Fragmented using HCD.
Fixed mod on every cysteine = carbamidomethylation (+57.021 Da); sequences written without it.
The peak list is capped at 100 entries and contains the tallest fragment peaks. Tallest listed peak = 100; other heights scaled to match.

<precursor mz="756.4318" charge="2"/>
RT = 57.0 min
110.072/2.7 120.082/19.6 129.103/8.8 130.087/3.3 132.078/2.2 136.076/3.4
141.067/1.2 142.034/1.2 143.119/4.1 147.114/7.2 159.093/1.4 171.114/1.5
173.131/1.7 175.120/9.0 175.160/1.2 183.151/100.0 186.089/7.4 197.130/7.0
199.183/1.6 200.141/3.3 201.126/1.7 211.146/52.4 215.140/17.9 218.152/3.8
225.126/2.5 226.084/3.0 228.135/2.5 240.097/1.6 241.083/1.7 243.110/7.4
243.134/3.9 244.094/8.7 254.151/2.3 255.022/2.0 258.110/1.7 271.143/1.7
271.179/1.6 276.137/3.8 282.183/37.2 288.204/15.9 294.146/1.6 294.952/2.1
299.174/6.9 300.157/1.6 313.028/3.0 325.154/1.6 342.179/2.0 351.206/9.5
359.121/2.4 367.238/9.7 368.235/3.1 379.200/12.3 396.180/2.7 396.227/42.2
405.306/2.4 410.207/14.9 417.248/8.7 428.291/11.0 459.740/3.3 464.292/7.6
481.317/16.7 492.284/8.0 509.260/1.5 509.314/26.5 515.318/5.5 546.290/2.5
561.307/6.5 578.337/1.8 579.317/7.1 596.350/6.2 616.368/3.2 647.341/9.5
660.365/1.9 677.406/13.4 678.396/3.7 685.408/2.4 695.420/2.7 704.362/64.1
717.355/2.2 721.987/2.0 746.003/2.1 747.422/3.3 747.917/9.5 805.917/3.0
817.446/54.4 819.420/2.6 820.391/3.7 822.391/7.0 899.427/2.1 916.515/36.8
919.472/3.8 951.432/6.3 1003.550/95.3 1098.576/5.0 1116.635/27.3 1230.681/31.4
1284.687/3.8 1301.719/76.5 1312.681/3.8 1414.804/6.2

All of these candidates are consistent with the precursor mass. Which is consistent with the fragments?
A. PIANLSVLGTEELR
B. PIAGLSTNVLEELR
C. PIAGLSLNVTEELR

Choice A (PIANLSVLGTEELR). Matched ions (b and y): 19 for A, 9 for B and 10 for C.

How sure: 99%
Peak labels:
internal LG-CO: 143.119
internal LG: 171.114
internal LS-CO: 173.131
y(1)+: 175.120
a(2)+: 183.151
internal AN: 186.089
internal NL-CO: 200.141
internal LS: 201.126
b(2)+: 211.146
internal EL-CO: 215.140
internal EL-H2O: 225.126
internal NL: 228.135
internal EL: 243.134
y(2)-NH3+: 271.179
b(3)+: 282.183
y(2)+: 288.204
internal IAN: 299.174
a(4)+: 368.235
b(4)-NH3+: 379.200
b(4)+: 396.227
y(3)+: 417.248
a(5)+: 481.317
b(5)-NH3+: 492.284
b(5)+: 509.314
y(4)+: 546.290
b(6)-H2O+: 578.337
b(6)-NH3+: 579.317
b(6)+: 596.350
y(5)+: 647.341
b(7)-H2O+: 677.406
b(7)-NH3+: 678.396
b(7)+: 695.420
y(6)+: 704.362
parent-H2O++: 747.422
parent-NH3++: 747.917
y(7)+: 817.446
y(8)+: 916.515
y(9)+: 1003.550
y(10)+: 1116.635
y(11)+: 1230.681
y(12)-NH3+: 1284.687
y(12)+: 1301.719
y(13)+: 1414.804